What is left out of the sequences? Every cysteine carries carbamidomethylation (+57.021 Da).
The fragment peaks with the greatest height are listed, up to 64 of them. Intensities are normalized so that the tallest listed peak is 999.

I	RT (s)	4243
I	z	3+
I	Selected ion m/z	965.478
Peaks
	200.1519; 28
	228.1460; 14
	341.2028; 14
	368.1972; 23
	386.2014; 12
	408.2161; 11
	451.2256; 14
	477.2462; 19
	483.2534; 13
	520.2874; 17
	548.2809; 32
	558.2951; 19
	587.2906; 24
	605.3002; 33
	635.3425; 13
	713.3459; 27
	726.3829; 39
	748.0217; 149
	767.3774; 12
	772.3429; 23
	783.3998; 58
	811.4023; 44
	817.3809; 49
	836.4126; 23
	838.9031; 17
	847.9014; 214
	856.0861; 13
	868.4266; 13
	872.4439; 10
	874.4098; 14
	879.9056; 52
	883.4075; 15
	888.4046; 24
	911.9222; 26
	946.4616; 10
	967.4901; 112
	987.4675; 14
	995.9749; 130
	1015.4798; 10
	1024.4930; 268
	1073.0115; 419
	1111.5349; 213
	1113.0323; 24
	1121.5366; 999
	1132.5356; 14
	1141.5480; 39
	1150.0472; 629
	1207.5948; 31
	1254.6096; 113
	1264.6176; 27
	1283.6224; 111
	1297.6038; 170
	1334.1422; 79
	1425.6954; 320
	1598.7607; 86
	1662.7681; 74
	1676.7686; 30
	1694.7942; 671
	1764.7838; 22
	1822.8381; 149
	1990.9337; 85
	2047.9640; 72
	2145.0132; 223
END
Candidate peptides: not identified
Measured neutral mass: 2893.412 Da

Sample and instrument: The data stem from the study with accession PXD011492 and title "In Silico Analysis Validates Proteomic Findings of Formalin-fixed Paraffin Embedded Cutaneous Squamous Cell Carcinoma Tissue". Sampled organism(s): Homo sapiens. Sample conditions: material: skin tissue, formalin-fixed paraffin-embedded, laser-capture microdissected; clinical group: normal skin. Proteolysis: trypsin. What were the spectra measured on? LTQ Orbitrap.